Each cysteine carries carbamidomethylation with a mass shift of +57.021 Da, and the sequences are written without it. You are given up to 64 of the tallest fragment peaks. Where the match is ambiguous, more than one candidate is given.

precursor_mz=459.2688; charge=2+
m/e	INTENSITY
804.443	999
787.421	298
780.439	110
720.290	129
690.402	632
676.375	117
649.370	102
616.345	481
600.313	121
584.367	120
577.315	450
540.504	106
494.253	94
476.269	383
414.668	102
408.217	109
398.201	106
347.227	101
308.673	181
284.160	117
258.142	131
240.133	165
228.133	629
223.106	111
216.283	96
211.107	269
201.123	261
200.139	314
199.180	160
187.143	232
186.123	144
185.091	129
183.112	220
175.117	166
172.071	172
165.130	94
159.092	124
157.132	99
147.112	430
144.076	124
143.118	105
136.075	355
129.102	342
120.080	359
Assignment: INLTSIEK, 0.99
Elemental formula: C40H72N10O14
Mass error: +0.1 ppm
Cleavages seen: 5 of 7
Protein: Thyroid receptor-interacting protein 11 (syp-6, A0A7R9SUX0)
Protein positions: 260-267
Species: Caenorhabditis elegans
Neutral mass: 916.523 Da
Matched peaks: 129.102 (y1-H2O) | 147.112 (y1) | 183.112 (int(SI-H2O)) | 200.139 (a2) | 201.123 (int(SI)) | 211.107 (b2-NH3) | 228.133 (b2) | 258.142 (y2-H2O) | 476.269 (y4) | 577.315 (y5) | 690.402 (y6) | 787.421 (y7-NH3) | 804.443 (y7)

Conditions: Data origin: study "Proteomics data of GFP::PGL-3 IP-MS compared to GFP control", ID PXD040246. This sample is of Caenorhabditis elegans origin. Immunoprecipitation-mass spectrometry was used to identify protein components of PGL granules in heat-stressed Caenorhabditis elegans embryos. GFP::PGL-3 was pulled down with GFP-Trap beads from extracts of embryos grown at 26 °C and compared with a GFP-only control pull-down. Experimental condition: material: embryos; treatment: heat stress (26 °C); extract: GFP-Trap immunoprecipitation. Cleaved with trypsin. Mass spectrometer Orbitrap Exploris 480, fragmentation HCD.